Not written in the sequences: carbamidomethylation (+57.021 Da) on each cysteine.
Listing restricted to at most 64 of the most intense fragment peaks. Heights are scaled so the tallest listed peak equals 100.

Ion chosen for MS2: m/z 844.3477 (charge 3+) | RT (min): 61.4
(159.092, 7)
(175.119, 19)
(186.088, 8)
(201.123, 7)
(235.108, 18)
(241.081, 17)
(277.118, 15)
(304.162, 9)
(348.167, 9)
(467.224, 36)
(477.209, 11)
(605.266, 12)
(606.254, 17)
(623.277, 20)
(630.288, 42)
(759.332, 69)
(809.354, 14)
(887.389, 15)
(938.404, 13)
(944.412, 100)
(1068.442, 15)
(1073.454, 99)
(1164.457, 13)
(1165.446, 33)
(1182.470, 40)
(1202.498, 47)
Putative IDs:
1) QVHEEWEEDFEEGQEYYER - very high
Mods: none
Chemical formula: C111H147N27O42
Bonds covered: 13 of 18
Organism: Mus musculus
Observed mass: 2530.021 Da
Ions assigned: imm(W) 159.092, y1 175.119, int(GQ) 186.088, int(FE) 277.118, y2 304.162, b3-NH3 348.167, y3 467.224, b4-NH3 477.209, b5-H2O 605.266, b5-NH3 606.254, b5 623.277, y4 630.288, y5 759.332, b6 809.354, y6 887.389, b7 938.404, y7 944.412, y8 1073.454, b9-H2O 1164.457, b9-NH3 1165.446, b9 1182.470, y9 1202.498

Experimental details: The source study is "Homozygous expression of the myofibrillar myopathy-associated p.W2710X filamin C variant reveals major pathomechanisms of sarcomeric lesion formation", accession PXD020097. The sample was obtained from Mus musculus. Laser microdissection of type I and II soleus fiber sarcoplasm; formic acid lysis, reduction/alkylation, tryptic digestion; ~200 ng peptides on UltiMate 3000 nano LC coupled to Q Exactive, label-free DDA; Mascot search, spectral counting. Sample details: material: soleus muscle fiber sarcoplasm, laser-microdissected; extract: tryptic digest. Proteins were subjected to digestion with trypsin. The peptides were measured on Q Exactive.